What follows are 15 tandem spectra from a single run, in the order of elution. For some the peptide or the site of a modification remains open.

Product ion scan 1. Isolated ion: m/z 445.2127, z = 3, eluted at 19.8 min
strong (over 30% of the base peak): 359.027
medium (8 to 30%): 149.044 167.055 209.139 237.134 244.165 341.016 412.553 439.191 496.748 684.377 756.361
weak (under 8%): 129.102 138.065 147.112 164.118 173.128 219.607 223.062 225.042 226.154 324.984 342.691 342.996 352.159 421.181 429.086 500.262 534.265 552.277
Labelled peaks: 129.102 (y1-H2O) | 147.112 (y1) | 209.139 (a2) | 226.154 (y2-H2O) | 237.134 (b2) | 244.165 (y2) | 342.691 (y6-H3PO4^2+) | 352.159 (b3) | 412.553 (precursor-H3PO4^3+) | 421.181 (b4-H2O) | 439.191 (b4) | 496.748 (b9-H3PO4^2+) | 500.262 (y9-H3PO4^2+) | 534.265 (b5-H2O) | 552.277 (b5) | 684.377 (y6-H3PO4)
Top candidate: HVDSLSQRS[Phospho]PK (confidence 0.90); alternatively HVDSLS[Phospho]QRSPK (confidence 0.10)
The peaks do not settle the modification site.
Mods: phosphorylation on S9; Elemental formula: C52H89N18O21P; Precursor error: -1.8 ppm; Cleavages seen: 6 of 10; Protein match: Septin-9 (SEPTIN9, Q9UHD8); Location: 77-87; Residues whose order the peaks leave open: H1-V2, S6-S9

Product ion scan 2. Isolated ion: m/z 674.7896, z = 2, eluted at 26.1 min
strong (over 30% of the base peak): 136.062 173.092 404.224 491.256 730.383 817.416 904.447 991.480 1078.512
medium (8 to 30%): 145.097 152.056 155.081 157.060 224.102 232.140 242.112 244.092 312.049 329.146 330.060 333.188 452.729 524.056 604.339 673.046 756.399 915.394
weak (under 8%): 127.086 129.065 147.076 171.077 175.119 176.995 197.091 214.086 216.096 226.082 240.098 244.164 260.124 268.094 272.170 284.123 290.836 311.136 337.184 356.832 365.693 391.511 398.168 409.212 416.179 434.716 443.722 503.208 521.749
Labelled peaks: 145.097 (a2) | 155.081 (b2-H2O) | 173.092 (b2) | 175.119 (y1) | 232.140 (y2) | 242.112 (b3-H2O) | 260.124 (b3) | 329.146 (b4-H2O) | 333.188 (y3) | 337.184 (y7-H3PO4^2+) | 365.693 (y8-H3PO4^2+) | 404.224 (y4) | 409.212 (y9-H3PO4^2+) | 416.179 (b5-H2O) | 452.729 (y10-H3PO4^2+) | 491.256 (y5) | 503.208 (b6-H2O) | 604.339 (y6) | 730.383 (y8-H3PO4) | 817.416 (y9-H3PO4) | 904.447 (y10-H3PO4) | 915.394 (y9) | 991.480 (y11-H3PO4) | 1078.512 (y12-H3PO4)
Top candidate: ATSSSSGS[Phospho]LSATGR (confidence 0.98)
Mods: phosphorylation on S8; Elemental formula: C48H86N17O26P; Precursor error: -1.6 ppm; Cleavages seen: 9 of 13; Protein match: Lamin-B2 (LMNB2, Q03252); Location: 417-430; Residues whose order the peaks leave open: A1-T2, S6-S8

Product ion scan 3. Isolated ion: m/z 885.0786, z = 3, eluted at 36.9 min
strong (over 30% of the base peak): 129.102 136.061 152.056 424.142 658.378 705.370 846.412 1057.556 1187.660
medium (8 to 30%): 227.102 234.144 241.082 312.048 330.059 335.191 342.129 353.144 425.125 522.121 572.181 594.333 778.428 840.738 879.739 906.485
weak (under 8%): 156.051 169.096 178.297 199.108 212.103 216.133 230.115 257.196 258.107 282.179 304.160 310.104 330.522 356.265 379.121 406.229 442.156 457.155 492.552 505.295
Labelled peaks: 129.102 (y1-H2O) | 169.096 (int(PA)) | 199.108 (int(PE-CO)) | 216.133 (y2-H2O) | 227.102 (int(PE)) | 230.115 (a2) | 234.144 (y2) | 241.082 (b2-NH3) | 257.196 (int(KK)) | 258.107 (b2) | 282.179 (int(PAL)) | 335.191 (y3) | 342.129 (int(DPE)) | 356.265 (int(VKK)) | 406.229 (y4) | 442.156 (b4-H3PO4) | 457.155 (int(DPED)) | 505.295 (y5) | 522.121 (b4-H2O) | 572.181 (int(PEDDD)) | 594.333 (y12^2+) | 658.378 (y13^2+) | 778.428 (y8) | 906.485 (y9) | 1057.556 (y20^2+) | 1187.660 (y12)
Top candidate: QES[Phospho]DPEDDDVKKPALQSSVVATSK (confidence 0.90)
Mods: phosphorylation on S3; Elemental formula: C107H178N29O47P; Precursor error: -1.0 ppm; Cleavages seen: 10 of 23; Protein match: Pinin (PNN, Q9H307); Location: 98-121; Residues whose order the peaks leave open: Q1-E2, S3-D4, P5-K11, P13-L15, S17-V19, S23-K24

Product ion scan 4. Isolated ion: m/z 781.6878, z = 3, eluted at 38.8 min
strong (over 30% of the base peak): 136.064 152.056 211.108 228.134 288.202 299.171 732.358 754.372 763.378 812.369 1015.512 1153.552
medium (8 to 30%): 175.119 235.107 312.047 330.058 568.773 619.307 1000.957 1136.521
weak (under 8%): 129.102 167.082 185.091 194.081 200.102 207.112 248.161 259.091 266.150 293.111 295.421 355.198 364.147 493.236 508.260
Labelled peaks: 167.082 (int(PS-H2O)) | 175.119 (y1) | 185.091 (int(PS)) | 200.102 (int(QA)) | 207.112 (int(AY-CO)) | 211.108 (b2-NH3) | 228.134 (b2) | 235.107 (int(AY)) | 259.091 (int(EE)) | 288.202 (y2) | 293.111 (int(YE)) | 299.171 (b3) | 355.198 (int(PSVA)) | 364.147 (int(AYE)) | 508.260 (y9^2+) | 619.307 (y5) | 763.378 (y15-H3PO4^2+) | 812.369 (y15^2+) | 1015.512 (y9)
Top candidate: VQAYEEPSVASS[Phospho]PNGKESDLR (confidence 0.65); alternatively VQAYEEPSVAS[Phospho]SPNGKESDLR (confidence 0.15); alternatively VQAYEEPS[Phospho]VASSPNGKESDLR (confidence 0.05)
The peaks do not settle the modification site.
Protein match: Ribonucleases P/MRP protein subunit POP1 (POP1, Q99575); Location: 719-739

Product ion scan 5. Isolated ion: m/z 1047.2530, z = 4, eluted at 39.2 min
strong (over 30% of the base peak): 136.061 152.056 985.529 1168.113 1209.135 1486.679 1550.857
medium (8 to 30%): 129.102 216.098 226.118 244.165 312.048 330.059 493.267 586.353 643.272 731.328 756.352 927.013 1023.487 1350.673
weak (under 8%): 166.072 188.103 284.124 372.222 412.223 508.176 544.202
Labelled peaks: 129.102 (y1-H2O) | 188.103 (a2) | 216.098 (b2) | 226.118 (int(PQ)) | 244.165 (y2) | 284.124 (int(PGE)) | 372.222 (y3) | 493.267 (y9^2+) | 544.202 (b6-NH3) | 586.353 (y5) | 643.272 (b7-NH3) | 731.328 (b8) | 927.013 (y18^2+) | 985.529 (y9) | 1168.113 (y22^2+) | 1350.673 (y25^2+) | 1486.679 (b15) | 1550.857 (y15)
Top candidate: SQGSSNVAPGEKQTDPST[Phospho]PQQESSKPLGGIQPSSQTIQPK (confidence 0.60); alternatively SQGSSNVAPGEKQTDPS[Phospho]TPQQESSKPLGGIQPSSQTIQPK (confidence 0.25)
The peaks do not settle the modification site.
Protein match: Isoform 2 of Cyclin-dependent kinase 13 (CDK13, Q14004-2); Location: 1070-1109

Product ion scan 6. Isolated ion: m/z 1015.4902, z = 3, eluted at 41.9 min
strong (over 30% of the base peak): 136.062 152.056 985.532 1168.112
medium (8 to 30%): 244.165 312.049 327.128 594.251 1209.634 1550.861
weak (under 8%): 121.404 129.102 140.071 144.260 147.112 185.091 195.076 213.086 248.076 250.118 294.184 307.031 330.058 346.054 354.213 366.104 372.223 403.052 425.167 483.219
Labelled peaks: 129.102 (y1-H2O) | 147.112 (y1) | 185.091 (int(PS)) | 213.086 (b2-NH3) | 244.165 (y2) | 327.128 (b3-H2O) | 354.213 (y3-H2O) | 366.104 (int(PST[Phospho])) | 372.223 (y3) | 425.167 (b4-NH3) | 483.219 (int(PQQE)) | 985.532 (y9) | 1168.112 (y22^2+) | 1209.634 (y11-NH3) | 1550.861 (y15)
Top candidate: QTDPST[Phospho]PQQESSKPLGGIQPSSQTIQPK (confidence 0.55); alternatively something else (confidence 0.45)

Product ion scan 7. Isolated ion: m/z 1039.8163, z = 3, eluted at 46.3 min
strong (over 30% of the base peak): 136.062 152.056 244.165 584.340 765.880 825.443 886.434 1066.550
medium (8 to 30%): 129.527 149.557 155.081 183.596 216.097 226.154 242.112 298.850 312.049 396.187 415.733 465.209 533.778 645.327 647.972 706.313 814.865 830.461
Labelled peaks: 155.081 (int(PG)) | 216.097 (b2) | 226.154 (y2-H2O) | 242.112 (int(PGS)) | 244.165 (y2) | 396.187 (int(PGSPG)) | 533.778 (y12^2+) | 584.340 (y6) | 765.880 (y18-H3PO4^2+) | 814.865 (y18^2+) | 825.443 (y9) | 886.434 (y21-H3PO4^2+) | 1066.550 (y12)
Top candidate: TNLTSQSSTTNLPGSPGSPGS[Phospho]PGSPGSPGSVPK (confidence 0.45); alternatively TNLTSQSSTTNLPGSPGS[Phospho]PGSPGSPGSPGSVPK (confidence 0.45)
The peaks do not settle the modification site.
Protein match: Serine/threonine-protein phosphatase 4 regulatory subunit 3A (PPP4R3A, Q6IN85); Location: 754-786

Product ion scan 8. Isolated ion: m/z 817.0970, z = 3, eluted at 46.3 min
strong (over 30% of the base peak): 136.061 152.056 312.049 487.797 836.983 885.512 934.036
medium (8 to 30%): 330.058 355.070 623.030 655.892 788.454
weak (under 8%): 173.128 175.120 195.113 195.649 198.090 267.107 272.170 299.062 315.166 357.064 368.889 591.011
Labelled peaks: 173.128 (a2) | 175.120 (y1) | 195.113 (int(PP)) | 272.170 (y2) | 315.166 (b3) | 487.797 (y9^2+) | 655.892 (y13^2+) | 788.454 (y16^2+) | 836.983 (y17^2+) | 885.512 (y18^2+) | 934.036 (y19^2+)
Top candidate: SLNST[Phospho]PPPPPAPAPAPPPALARPR (confidence 0.55); alternatively SLNS[Phospho]TPPPPPAPAPAPPPALARPR (confidence 0.25); alternatively S[Phospho]LNSTPPPPPAPAPAPPPALARPR (confidence 0.10)
The peaks do not settle the modification site.
Protein match: Epidermal growth factor receptor kinase substrate 8-like protein 1 (EPS8L1, Q8TE68); Location: 549-572

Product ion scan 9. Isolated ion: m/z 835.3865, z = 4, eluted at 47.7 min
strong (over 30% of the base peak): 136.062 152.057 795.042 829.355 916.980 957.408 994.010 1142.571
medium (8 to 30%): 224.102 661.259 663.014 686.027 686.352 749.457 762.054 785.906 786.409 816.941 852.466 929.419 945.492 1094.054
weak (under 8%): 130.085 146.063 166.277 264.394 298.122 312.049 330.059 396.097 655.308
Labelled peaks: 130.085 (y1-NH3) | 146.063 (a1) | 396.097 (int(PMS[Phospho])) | 661.259 (b5) | 663.014 (y19^3+) | 749.457 (y6) | 816.941 (y15^2+) | 829.355 (b7) | 852.466 (y16^2+) | 916.980 (y17^2+) | 945.492 (y18^2+) | 957.408 (b8) | 994.010 (y19^2+) | 1094.054 (y21-H3PO4^2+) | 1142.571 (y22-H3PO4^2+)
Top candidate: [Acetyl]-MESRDPAQPMS[Phospho]PGEATQSGARPADRYGLLK (confidence 0.90)
Mods: acetylation on the N-terminus and phosphorylation on S11; Elemental formula: C136H221N42O50PS2; Precursor error: -1.6 ppm; Cleavages seen: 9 of 29; Protein match: Myb-binding protein 1A (MYBBP1A, Q9BQG0); Location: 1-30; Residues whose order the peaks leave open: M1-D5, P6-A7, P9-S11, T16-D24, R25-K30

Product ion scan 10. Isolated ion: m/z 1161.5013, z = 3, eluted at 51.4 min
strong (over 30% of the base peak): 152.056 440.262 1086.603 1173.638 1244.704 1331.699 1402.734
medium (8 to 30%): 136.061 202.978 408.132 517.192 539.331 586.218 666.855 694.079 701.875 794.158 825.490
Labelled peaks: 440.262 (y4) | 517.192 (b5) | 539.331 (y5) | 586.218 (b6-H2O) | 701.875 (y15^2+) | 825.490 (y8) | 1086.603 (y11) | 1173.638 (y12) | 1331.699 (y14) | 1402.734 (y15)
Top candidate: DSQDASAEQS[Phospho]DHDDEVASLASASGGFGTKVPAPR (confidence 0.30); alternatively DSQDAS[Phospho]AEQSDHDDEVASLASASGGFGTKVPAPR (confidence 0.15); alternatively DSQDASAEQSDHDDEVAS[Phospho]LASASGGFGTKVPAPR (confidence 0.10); alternatively something else (confidence 0.45)
The peaks do not settle the modification site.

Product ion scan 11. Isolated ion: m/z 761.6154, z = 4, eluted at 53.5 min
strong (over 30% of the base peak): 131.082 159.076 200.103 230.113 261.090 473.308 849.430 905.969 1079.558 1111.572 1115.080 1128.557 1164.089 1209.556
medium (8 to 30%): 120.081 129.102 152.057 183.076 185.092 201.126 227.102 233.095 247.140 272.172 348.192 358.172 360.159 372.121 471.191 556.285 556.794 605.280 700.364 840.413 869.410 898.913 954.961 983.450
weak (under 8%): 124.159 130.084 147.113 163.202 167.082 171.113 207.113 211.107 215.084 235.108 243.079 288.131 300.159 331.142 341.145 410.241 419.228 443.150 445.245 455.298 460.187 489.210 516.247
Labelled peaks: 120.081 (immonium F) | 129.102 (y1-H2O) | 130.084 (y1-NH3) | 131.082 (a2) | 147.113 (y1) | 159.076 (b2) | 171.113 (int(VA)) | 200.103 (int(AQ)) | 201.126 (int(LS)) | 207.113 (int(SF-CO)) | 227.102 (int(PE)) | 230.113 (b3) | 233.095 (int(ME-CO)) | 235.108 (int(SF)) | 243.079 (int(ME-H2O)) | 261.090 (int(ME)) | 331.142 (int(AQM)) | 341.145 (b4-NH3) | 348.192 (int(SFL)) | 358.172 (b4) | 360.159 (int(MEV)) | 419.228 (int(ASFL)) | 455.298 (y4-H2O) | 460.187 (int(AQME)) | 473.308 (y4) | 489.210 (b5) | 556.285 (y10-H3PO4^2+) | 605.280 (y10^2+) | 849.430 (y15-H3PO4^2+) | 869.410 (y7) | 905.969 (y16-H3PO4^2+) | 954.961 (y16^2+) | 983.450 (y8) | 1079.558 (y19-H3PO4^2+) | 1111.572 (y10-H3PO4) | 1115.080 (y20-H3PO4^2+) | 1128.557 (y19^2+) | 1164.089 (y20^2+) | 1209.556 (y10)
Top candidate: SAAQMEVASFLLSKENQPENSQT[Phospho]PTKK (confidence 0.60); alternatively SAAQMEVASFLLSKENQPENS[Phospho]QTPTKK (confidence 0.35)
The peaks do not settle the modification site.
Protein match: Cell division cycle protein 20 homolog (CDC20, Q12834); Location: 84-110

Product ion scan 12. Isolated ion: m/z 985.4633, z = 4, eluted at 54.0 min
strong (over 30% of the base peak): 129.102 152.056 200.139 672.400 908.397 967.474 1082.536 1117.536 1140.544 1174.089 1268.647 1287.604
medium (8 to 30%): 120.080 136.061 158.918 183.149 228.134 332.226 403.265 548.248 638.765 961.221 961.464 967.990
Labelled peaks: 120.080 (immonium F) | 129.102 (y1-H2O) | 332.226 (y3) | 403.265 (y4) | 672.400 (y7) | 967.474 (b20^2+) | 1140.544 (b12) | 1268.647 (b13)
Top candidate: KEGITGPPADSSKPIGPDDAIDALSSDFTC[Carbamidomethyl]GS[Phospho]PTAAGKK (confidence 0.45); alternatively KEGITGPPADSSKPIGPDDAIDALS[Phospho]SDFTC[Carbamidomethyl]GSPTAAGKK (confidence 0.05); alternatively KEGITGPPADSSKPIGPDDAIDALSS[Phospho]DFTC[Carbamidomethyl]GSPTAAGKK (confidence 0.05); alternatively something else (confidence 0.45)
The peaks do not settle the modification site.

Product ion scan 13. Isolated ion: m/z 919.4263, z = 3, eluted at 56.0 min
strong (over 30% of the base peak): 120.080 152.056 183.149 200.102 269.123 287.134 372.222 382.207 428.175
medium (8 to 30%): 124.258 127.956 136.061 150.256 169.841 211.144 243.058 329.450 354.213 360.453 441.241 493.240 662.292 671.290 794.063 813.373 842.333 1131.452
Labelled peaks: 120.080 (immonium F) | 183.149 (int(LP-CO)) | 200.102 (b2) | 211.144 (int(LP)) | 269.123 (b3-H2O) | 287.134 (b3) | 354.213 (y3-H2O) | 372.222 (y3) | 382.207 (b4-H2O) | 428.175 (int(PSDQ)) | 441.241 (y4-H3PO4) | 662.292 (y12-H2O^2+) | 842.333 (y7) | 1131.452 (y10)
Top candidate: AQSLPSDQPVGTFSPLTTSDTSS[Phospho]PQK (confidence 0.85); alternatively something else (confidence 0.15)
Mods: phosphorylation on S23; Elemental formula: C114H183N30O47P; Precursor error: -0.7 ppm; Cleavages seen: 5 of 25; Protein match: Serine/threonine-protein kinase PAK 6 (PAK6, Q9NQU5); Location: 306-331; Residues whose order the peaks leave open: A1-Q2, L4-L16, T17-S19, D20-S23, P24-K26

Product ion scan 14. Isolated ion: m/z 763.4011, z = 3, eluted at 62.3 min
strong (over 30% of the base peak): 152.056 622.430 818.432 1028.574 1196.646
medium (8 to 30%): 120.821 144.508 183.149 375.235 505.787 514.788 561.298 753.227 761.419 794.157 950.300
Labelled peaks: 375.235 (y3) | 505.787 (y10-H2O^2+) | 514.788 (y10^2+) | 561.298 (y5) | 622.430 (int(PVLLKA)) | 761.419 (y7) | 818.432 (y8) | 1028.574 (y10) | 1196.646 (y12)
Top candidate: TSS[Phospho]DPVLLKAPAPLGTVADSLR (confidence 0.35); alternatively TS[Phospho]SDPVLLKAPAPLGTVADSLR (confidence 0.35); alternatively T[Phospho]SSDPVLLKAPAPLGTVADSLR (confidence 0.15)
The peaks do not settle the modification site.
Protein match: SH2 domain-containing protein 3A (SH2D3A, Q9BRG2); Location: 178-199

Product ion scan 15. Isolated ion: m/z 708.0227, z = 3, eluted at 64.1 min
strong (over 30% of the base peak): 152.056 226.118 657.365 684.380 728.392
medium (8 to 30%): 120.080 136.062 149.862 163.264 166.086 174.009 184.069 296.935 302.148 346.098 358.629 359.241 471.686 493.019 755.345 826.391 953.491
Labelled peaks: 226.118 (int(QP)) | 302.148 (b3) | 359.241 (y3) | 657.365 (y7-H3PO4) | 728.392 (y8-H3PO4) | 755.345 (y7) | 826.391 (y8) | 953.491 (b9)
Top candidate: VAMANIQPQMLVAGATS[Phospho]IAR (confidence 0.60); alternatively VAMANIQPQMLVAGAT[Phospho]SIAR (confidence 0.30)
The peaks do not settle the modification site.
Protein match: Vinculin (VCL, P18206); Location: 739-758

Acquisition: Derived from Homo sapiens. Experimental condition: material: cancer cell line. The enzyme used for digestion was trypsin. MS/MS acquired on Q Exactive Plus.